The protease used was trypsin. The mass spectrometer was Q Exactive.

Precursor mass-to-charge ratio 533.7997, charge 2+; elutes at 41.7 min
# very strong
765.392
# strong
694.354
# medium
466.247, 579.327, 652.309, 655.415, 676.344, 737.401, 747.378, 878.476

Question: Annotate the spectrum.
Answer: b4 (466.247) | b5 +L (579.327) | b6 +D (694.354) | b7 +A (765.392) | b8 +I (878.476) | b6-H2O (676.344) | b7-H2O (747.378) | a7 (737.401)

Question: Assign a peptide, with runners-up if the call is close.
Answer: HSQLLDAIGL, probability 0.99